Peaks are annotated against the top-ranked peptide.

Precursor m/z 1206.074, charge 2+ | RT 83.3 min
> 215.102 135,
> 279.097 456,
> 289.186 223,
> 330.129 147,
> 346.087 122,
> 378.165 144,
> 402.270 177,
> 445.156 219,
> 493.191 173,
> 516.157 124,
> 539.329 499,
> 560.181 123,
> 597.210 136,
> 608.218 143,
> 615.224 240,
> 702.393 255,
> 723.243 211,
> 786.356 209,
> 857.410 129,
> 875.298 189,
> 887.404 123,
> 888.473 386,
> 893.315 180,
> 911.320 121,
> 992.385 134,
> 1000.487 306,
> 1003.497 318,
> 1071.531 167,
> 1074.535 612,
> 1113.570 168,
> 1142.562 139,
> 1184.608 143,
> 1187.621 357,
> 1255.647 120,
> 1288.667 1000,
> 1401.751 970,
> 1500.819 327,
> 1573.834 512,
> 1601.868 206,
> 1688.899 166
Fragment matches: 215.10: DV internal, 279.10: b2, 289.19: y3, 330.13: DVD internal, 346.09: DDD internal, 378.17: b3, 402.27: y4, 445.16: DVDD internal, 493.19: b4, 539.33: y5, 608.22: b5, 702.39: y6, 723.24: b6, 888.47: y7, 893.32: b8-H2O, 911.32: b8, 992.39: b9-H2O, 1003.50: y8, 1074.54: y9, 1187.62: y10, 1288.67: y11, 1401.75: y12, 1500.82: y13, 1601.87: y14, 1688.90: y15
Call: YDVDDDSTVITLADWYHLAAK
Assignment confidence: very high
Theoretical neutral mass: 2410.1329 Da
Explained intensity: 73%
Cleavages seen: 17 of 20
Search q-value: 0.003
Source protein: laccase (lcc1, A0A1X9J0N4)
Residues: 158-178

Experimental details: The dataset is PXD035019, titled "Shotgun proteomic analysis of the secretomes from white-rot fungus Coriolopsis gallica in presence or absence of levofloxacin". The sample derives from Coriolopsis gallica. The sample: strain: CLBE55 (BRFM 3473); material: culture supernatant (secretome); medium: M7 medium with 300 µM CuSO4. Protein digestion was performed with trypsin. Note that the instrument was Q Exactive HF.